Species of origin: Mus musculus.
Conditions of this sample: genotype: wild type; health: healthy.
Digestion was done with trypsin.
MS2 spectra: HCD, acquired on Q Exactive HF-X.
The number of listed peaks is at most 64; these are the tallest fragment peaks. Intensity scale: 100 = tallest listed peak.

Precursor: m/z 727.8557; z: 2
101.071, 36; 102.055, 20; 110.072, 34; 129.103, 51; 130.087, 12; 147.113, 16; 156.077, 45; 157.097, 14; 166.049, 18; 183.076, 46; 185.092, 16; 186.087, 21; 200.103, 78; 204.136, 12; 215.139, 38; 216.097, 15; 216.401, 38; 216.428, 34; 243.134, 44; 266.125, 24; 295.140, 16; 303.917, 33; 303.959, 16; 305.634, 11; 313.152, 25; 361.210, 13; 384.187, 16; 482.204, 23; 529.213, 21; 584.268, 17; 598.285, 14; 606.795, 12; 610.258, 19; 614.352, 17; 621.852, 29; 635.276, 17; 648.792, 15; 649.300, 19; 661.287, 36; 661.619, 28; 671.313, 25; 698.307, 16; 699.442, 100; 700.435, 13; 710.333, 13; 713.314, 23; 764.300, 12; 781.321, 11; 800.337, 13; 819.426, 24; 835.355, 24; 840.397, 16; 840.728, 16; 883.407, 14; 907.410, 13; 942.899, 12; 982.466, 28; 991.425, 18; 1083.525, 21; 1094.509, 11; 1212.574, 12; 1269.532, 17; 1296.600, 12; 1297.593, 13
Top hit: LEETYTNKDVDK
Assignment confidence: 0.99
Mods: none
Error: +2.2 ppm
Share of listed intensity explained: 23%
Cleavages seen: 7 of 11
From protein: Hydroxymethylglutaryl-CoA synthase, mitochondrial (Hmgcs2, P54869)
Protein's organism: Mus musculus
Stretches of unproven order: T6-D9, V10-D11
Assignments: {"y1-H2O": 129.103, "b2": 243.134, "a2": 215.139, "y8": 982.466, "y11^2": 671.313, "y7": 819.426, "y9": 1083.525, "imm(E)": 102.055, "y1": 147.113, "y10-NH3^2": 598.285, "y3": 361.210, "y1-NH3": 130.087, "y10^2": 606.795, "y10": 1212.574, "b9": 1094.509}